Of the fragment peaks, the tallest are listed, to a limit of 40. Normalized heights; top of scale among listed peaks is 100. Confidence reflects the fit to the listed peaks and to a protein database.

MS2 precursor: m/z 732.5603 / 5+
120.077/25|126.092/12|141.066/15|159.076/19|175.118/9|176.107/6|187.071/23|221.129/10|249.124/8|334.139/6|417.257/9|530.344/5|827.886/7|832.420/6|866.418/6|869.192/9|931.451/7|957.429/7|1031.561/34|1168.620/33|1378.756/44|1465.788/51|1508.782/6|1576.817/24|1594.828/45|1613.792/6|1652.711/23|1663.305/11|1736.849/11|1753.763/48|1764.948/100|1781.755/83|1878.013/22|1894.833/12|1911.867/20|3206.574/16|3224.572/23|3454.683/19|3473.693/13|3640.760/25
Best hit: GEFTGTYITAVTATS[Phospho]NEIKESPLHGTQNTINKR (long shot, 20%); alternatively GEFTGT[Phospho]YITAVTATSNEIKESPLHGTQNTINKR (long shot, 20%); alternatively GEFTGTYIT[Phospho]AVTATSNEIKESPLHGTQNTINKR (long shot, 10%); alternatively GEFTGTYITAVT[Phospho]ATSNEIKESPLHGTQNTINKR (long shot, 10%); alternatively none of these (toss-up, 40%)
These differ only in where the modification sits.
Interpreted peaks (best match): {"a2": 159.08, "y1": 175.12, "b2": 187.07, "internal FT-CO": 221.13, "internal FT": 249.12, "b3": 334.14, "y3": 417.26, "y4": 530.34, "y9": 1031.56, "y10": 1168.62, "y12": 1378.76, "y13": 1465.79, "y14-H2O": 1576.82, "y14": 1594.83, "y30 2+": 1663.31, "y31 2+": 1736.85, "y29-H2O": 3206.57, "y29": 3224.57, "y31-H2O": 3454.68}

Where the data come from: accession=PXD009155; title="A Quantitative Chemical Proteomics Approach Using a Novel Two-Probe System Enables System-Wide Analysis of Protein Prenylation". The study covers Homo sapiens and Mus musculus. The peptides result from digestion with trypsin. Data were collected on Q Exactive.